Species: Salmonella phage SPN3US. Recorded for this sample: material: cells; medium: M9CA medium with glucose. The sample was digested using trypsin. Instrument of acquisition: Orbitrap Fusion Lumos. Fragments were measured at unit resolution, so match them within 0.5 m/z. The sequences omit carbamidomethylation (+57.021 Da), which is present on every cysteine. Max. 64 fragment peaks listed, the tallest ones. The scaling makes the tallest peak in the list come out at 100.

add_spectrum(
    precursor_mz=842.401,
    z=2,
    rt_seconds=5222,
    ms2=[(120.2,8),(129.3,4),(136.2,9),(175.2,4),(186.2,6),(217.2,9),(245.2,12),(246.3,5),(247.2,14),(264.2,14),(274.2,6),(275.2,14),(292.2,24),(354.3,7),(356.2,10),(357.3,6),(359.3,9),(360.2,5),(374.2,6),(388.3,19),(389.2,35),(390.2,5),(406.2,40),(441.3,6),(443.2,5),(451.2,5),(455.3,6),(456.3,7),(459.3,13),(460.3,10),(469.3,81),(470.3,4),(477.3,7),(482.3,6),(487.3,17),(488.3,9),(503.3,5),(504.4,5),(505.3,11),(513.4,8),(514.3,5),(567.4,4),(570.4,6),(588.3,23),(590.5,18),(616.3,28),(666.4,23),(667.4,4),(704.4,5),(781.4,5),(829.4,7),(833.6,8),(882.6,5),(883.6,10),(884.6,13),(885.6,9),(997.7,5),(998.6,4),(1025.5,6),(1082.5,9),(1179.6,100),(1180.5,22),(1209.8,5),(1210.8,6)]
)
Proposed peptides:
1. QYNVPGPFDAIFCR, 99%
Modifications: only the fixed ones; Bonds covered: 9 of 13; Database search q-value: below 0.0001; Precursor neutral mass: 1682.787 Da
Peak annotations: 175.2 (y1), 482.3 (y3), 666.4 (y5), 781.4 (y6), 1025.5 (y8), 513.4 (y8++), 1082.5 (y9), 1179.6 (y10), 590.5 (y10++), 292.2 (b2), 406.2 (b3), 505.3 (b4), 274.2 (b2-H2O), 275.2 (b2-NH3), 388.3 (b3-H2O), 389.2 (b3-NH3), 487.3 (b4-H2O), 264.2 (a2), 477.3 (a4), 833.6 (precursor-H2O++), 120.2 (Imm-F), 136.2 (Imm-Y), 390.2 (b3-NH3 13C), 667.4 (y5 13C), 1180.5 (y10 13C)